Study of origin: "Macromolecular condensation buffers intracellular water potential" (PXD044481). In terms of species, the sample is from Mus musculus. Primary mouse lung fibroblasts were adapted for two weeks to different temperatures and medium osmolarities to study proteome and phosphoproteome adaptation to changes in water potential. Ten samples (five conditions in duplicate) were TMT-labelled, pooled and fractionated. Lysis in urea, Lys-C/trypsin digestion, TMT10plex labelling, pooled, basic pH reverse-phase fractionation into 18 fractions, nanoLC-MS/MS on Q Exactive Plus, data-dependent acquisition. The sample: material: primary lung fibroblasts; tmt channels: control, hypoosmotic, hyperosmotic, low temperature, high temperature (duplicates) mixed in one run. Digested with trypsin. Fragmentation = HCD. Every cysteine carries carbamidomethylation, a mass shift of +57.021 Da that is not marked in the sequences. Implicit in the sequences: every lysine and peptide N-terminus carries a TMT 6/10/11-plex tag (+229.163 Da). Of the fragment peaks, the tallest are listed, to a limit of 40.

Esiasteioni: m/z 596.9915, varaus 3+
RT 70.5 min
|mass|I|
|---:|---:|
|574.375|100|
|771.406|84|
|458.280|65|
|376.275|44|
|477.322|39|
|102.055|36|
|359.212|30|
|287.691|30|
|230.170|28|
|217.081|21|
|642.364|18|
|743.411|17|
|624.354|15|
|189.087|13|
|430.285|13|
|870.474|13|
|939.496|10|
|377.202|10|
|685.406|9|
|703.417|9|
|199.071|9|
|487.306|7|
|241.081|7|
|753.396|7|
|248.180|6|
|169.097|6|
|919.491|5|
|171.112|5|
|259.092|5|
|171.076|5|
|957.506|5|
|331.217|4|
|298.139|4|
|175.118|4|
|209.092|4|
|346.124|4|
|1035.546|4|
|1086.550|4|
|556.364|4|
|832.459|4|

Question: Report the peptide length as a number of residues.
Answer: Length: 12 residues.

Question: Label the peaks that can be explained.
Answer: imm. E 102.055 | SE-CO internal 189.087 | SE-H2O internal 199.071 | SE internal 217.081 | tag ion 230.170 | EE-H2O internal 241.081 | EE internal 259.092 | y3++ 287.691 | a1 331.217 | SEE internal 346.124 | b1 359.212 | y1 376.275 | a2 430.285 | b2 458.280 | y2 477.322 | y3-H2O 556.364 | y3 574.375 | b4-H2O 624.354 | b4 642.364 | y4-H2O 685.406 | y4 703.417 | a5 743.411 | b5-H2O 753.396 | b5 771.406 | y5 832.459 | b6 870.474 | y6 919.491 | b7-H2O 939.496 | b7 957.506 | b8 1086.550

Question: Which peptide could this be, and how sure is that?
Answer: EVPSEVSEEPTK
Confidence: confident

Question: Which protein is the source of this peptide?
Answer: Unconventional prefoldin RPB5 interactor (Uri1, Q3TLD5), residues 506 to 517.

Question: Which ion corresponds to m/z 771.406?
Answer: The peak at m/z 771.406 belongs to b5, i.e. the first 5 residues (EVPSE), charge 1+.

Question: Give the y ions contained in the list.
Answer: y1, y2, y3, y4, y5 and y6.